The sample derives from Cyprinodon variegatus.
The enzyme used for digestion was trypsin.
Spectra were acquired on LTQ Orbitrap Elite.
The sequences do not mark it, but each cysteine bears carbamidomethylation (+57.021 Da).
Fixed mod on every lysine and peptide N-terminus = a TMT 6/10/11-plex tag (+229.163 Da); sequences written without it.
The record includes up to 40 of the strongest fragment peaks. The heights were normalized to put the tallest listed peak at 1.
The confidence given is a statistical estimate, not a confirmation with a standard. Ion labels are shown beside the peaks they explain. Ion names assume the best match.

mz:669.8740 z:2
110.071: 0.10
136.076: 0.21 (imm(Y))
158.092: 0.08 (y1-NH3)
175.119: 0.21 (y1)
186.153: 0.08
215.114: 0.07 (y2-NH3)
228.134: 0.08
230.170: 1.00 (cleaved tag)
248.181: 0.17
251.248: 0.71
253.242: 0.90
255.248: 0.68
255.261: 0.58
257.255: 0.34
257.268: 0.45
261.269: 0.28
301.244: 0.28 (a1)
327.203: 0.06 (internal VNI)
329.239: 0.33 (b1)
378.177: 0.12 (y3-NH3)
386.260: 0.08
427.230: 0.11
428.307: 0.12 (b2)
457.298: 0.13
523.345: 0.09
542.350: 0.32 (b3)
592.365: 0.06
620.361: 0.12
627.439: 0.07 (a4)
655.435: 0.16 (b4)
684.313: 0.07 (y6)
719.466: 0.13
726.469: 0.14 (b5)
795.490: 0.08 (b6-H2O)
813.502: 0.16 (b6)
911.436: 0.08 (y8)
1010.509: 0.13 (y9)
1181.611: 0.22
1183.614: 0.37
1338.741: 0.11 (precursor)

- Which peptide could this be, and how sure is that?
  VVNIASMYGR
Certainty: near certain
Could also be: none found

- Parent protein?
  3-hydroxybutyrate dehydrogenase, type 1 (A0A3Q2ECZ2), residues 209 to 218; it is shared, with other genes numbering 1.

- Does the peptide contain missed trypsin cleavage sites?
  No site was missed.